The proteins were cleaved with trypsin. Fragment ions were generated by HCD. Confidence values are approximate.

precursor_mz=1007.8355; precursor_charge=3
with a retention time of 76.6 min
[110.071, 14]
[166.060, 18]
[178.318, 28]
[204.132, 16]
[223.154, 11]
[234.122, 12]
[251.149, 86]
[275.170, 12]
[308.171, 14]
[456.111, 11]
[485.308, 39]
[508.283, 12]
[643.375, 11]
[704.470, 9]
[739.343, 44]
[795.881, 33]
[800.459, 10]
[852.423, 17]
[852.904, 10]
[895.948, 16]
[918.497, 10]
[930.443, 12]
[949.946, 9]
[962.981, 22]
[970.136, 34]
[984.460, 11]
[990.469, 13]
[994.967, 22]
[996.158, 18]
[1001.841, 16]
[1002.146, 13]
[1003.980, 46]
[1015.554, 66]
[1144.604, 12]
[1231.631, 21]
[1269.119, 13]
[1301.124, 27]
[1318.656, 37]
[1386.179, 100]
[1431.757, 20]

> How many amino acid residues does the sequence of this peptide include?
Length: 29 residues.

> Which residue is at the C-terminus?
K = lysine.

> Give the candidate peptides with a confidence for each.
LHGLSDMETLHGGELLSSEPFQASPLAGK
Confidence: very high
Other candidates: none in contention

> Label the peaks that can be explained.
110.071: imm(H); 204.132: y2; 223.154: a2; 251.149: b2; 275.170: y3; 308.171: b3; 485.308: y5; 508.283: b5; 643.375: y7; 739.343: b14^2+; 795.881: b15^2+; 852.423: b16^2+; 895.948: b17^2+; 918.497: y9; 930.443: b18-H2O^2+; 962.981: y19^2+; 970.136: y28^3+; 984.460: b9; 994.967: b19-H2O^2+; 1001.841: parent-H2O^3+; 1002.146: parent-NH3^3+; 1003.980: b19^2+; 1015.554: y10; 1144.604: y11; 1231.631: y12; 1269.119: b24^2+; 1301.124: y25^2+; 1318.656: y13; 1386.179: y27^2+; 1431.757: y14